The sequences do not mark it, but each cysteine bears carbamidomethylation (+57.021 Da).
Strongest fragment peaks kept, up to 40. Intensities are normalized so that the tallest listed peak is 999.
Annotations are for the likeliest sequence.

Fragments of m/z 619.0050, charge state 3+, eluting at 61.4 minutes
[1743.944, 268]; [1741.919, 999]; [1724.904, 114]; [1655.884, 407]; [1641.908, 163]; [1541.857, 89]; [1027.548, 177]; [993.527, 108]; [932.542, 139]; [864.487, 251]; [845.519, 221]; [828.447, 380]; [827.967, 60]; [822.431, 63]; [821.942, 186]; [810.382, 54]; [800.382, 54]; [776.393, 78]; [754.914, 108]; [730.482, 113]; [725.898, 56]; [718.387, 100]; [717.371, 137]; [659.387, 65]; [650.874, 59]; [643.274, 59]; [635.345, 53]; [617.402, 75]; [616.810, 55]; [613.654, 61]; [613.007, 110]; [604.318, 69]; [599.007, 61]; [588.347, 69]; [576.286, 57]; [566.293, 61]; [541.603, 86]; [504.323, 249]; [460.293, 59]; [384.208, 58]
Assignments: 504.323 is y4, 617.402 is y5, 730.482 is y6, 845.519 is y7, 932.542 is y8, 725.898 is y12++, 1741.919 is y15, 776.393 is b7, 1724.904 is y15-NH3, 613.007 is parent-H2O+++
Possible peptides: {"ISFGEKNFSDLLPLFK": 0.99}
Modifications: none | Formula: C89H135N19O24 | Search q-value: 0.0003 | Protein: Uroporphyrinogen-III synthase (D1631_02310, A0A3M7TLA0) | Position in protein: 109-124 | Precursor neutral mass: 1853.993 Da

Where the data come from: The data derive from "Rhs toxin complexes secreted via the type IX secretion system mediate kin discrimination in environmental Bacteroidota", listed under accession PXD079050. The sample was sourced from Chryseobacterium nematophagum. Experimental condition: material: culture supernatant (secreted proteins); time: overnight culture; extract: TCA precipitation. The protein sample was treated with trypsin for digestion. Tandem mass spectra were obtained on timsTOF HT.